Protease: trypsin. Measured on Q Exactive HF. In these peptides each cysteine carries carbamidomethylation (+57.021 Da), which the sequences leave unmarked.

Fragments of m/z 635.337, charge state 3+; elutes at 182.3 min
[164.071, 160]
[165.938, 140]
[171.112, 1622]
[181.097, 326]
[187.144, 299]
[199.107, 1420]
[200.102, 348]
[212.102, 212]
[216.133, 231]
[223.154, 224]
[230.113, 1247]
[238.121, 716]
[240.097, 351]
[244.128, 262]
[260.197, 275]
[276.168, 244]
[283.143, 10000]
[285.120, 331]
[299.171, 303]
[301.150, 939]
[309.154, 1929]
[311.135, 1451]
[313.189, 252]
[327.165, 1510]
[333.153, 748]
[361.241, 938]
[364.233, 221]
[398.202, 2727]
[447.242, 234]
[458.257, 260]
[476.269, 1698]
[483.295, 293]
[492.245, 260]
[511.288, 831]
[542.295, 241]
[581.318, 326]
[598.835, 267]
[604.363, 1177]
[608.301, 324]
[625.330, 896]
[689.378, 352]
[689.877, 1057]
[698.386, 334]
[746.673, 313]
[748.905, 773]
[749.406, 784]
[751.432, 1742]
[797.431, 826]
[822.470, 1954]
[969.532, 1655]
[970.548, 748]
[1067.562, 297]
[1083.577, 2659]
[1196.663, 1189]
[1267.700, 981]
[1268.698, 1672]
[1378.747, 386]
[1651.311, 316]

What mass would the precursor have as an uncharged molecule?
Applying (m/z − 1.00728) × 3 yields 1902.989 Da.

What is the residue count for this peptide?
Length: 16 residues.

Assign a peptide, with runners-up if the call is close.
1. YFPTQALNFAFKDTIK (confidence 0.99)

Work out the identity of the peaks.
171.112: internal-PT-CO
181.097: internal-PT-H2O
199.107: internal-PT
200.102: internal-QA
212.102: internal-TQ-H2O
216.133: internal-KD-CO
230.113: internal-TQ
244.128: internal-KD
260.197: y2
276.168: internal-FK
283.143: a2
299.171: internal-ALN
301.150: internal-TQA
309.154: internal-PTQ-H2O
311.135: b2
327.165: internal-PTQ
333.153: internal-NFA
361.241: y3
398.202: internal-PTQA
458.257: y4-H2O
476.269: y4
492.245: internal-FKDT
511.288: internal-PTQAL
542.295: y9²⁺
598.835: y10²⁺
604.363: y5
625.330: internal-PTQALN
689.378: y12-H2O²⁺
698.386: y12²⁺
748.905: y13²⁺
749.406: y13²⁺ 13C
751.432: y6
797.431: y14²⁺
822.470: y7
969.532: y8
1083.577: y9
1196.663: y10
1267.700: y11